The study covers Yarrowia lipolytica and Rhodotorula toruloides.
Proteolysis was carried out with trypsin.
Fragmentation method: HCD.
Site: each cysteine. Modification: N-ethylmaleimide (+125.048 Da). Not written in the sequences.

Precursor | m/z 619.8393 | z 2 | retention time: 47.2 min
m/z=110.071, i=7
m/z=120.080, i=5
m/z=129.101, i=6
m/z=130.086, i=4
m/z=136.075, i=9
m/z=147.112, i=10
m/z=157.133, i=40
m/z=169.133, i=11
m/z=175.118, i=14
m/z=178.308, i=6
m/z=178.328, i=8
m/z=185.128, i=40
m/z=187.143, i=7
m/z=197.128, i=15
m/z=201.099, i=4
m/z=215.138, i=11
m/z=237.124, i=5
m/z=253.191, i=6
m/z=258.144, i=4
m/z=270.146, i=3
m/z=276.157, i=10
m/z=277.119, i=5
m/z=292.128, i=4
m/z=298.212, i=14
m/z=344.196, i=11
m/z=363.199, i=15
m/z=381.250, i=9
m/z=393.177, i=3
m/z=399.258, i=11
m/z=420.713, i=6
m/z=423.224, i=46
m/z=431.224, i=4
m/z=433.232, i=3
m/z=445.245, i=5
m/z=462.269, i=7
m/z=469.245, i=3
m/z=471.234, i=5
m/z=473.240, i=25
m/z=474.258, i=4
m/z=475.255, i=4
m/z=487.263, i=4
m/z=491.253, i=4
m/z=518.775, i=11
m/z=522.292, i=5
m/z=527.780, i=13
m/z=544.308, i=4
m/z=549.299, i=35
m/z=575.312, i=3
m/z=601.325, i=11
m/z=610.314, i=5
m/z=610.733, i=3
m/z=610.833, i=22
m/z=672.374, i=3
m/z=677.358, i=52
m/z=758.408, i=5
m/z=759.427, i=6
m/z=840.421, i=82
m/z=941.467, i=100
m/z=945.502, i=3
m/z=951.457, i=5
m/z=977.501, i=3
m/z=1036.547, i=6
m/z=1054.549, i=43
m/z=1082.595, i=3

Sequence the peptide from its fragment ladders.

The precursor is at m/z 619.8393, its charge is 2+, and its neutral mass is 1237.664 Da.

In the y series, reading runs from the C-terminus and begins at water plus a proton (19.018):
y1 175.118: +156.100 = R
y3 363.199: +188.081 = a gap that may be G + M, or S + T (this step gives no order)
y4 462.269: +99.070 = V
y5 549.299: +87.030 = S
y6 677.358: +128.059 = Q
y7 840.421: +163.063 = Y
y8 941.467: +101.046 = T
y9 1054.549: +113.082 = L/I
How far from the last y ion to MH+? 184.12 = a gap that may be A + L/I (this step gives no order)

Starting from a proton (1.007), the b series reads from the N-terminus:
b2 185.128: +184.121 = a gap that may be A + L/I (this step gives no order)
b3 298.212: +113.084 = L/I
b4 399.258: +101.046 = T

Reading, N- to C-terminus: {184.121}LTYQSV{188.081}R (unresolved stretches are given as masses). Any L could be I.

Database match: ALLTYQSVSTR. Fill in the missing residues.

184.121: AL, 184.121 by calculation
188.081: ST, 188.080 by calculation
Peptide mass: 1237.667 Da (calculated).

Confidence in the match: secure, 99%
Marked peaks:
941.47 → y8
840.42 → y7
677.36 → y6
1054.55 → y9
185.13 → b2
157.13 → a2
549.30 → y5
610.83 → p-H2O²⁺
197.13 → int LT-H2O
363.20 → y3
175.12 → y1
298.21 → b3
527.78 → y9²⁺
518.78 → y9-H2O²⁺
215.14 → int LT
399.26 → b4
136.08 → imm(Y)
381.25 → b4-H2O
462.27 → y4
187.14 → int LT-CO
420.71 → y7²⁺
1036.55 → y9-H2O
471.23 → y8²⁺
445.25 → y4-NH3
292.13 → int YQ
544.31 → b5-H2O
672.37 → b6-H2O
575.31 → y10-H2O²⁺
393.18 → int TYQ
945.50 → b9-H2O